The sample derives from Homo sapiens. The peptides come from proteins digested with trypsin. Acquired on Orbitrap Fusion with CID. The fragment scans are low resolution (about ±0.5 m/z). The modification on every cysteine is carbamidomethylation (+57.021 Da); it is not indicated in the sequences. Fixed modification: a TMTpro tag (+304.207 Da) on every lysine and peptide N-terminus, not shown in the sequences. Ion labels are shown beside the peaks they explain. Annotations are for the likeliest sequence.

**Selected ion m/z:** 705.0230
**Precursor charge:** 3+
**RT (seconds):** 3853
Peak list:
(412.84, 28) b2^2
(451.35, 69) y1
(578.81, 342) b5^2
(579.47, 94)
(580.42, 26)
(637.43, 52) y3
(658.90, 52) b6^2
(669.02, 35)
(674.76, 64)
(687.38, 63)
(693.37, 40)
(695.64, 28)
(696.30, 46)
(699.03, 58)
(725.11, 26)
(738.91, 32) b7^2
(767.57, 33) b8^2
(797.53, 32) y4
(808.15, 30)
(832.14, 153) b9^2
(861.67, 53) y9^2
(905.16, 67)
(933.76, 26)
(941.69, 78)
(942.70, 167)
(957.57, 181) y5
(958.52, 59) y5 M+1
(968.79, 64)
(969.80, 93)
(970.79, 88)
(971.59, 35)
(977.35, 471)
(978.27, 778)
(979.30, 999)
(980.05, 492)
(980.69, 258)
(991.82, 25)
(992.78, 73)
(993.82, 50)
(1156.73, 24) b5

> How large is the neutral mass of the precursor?
Using (m/z − 1.00728) × 3, the mass is 2112.047 Da.

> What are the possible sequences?
SKGCDCCGEK - 0.99

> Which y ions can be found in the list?
y1, y3, y4, y5 and y9.

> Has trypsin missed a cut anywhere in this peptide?
The sequence shows 1: after K2.

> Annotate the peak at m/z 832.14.
The peak at m/z 832.14 is b9^2: the first 9 residues (SKGCDCCGE), charge 2+.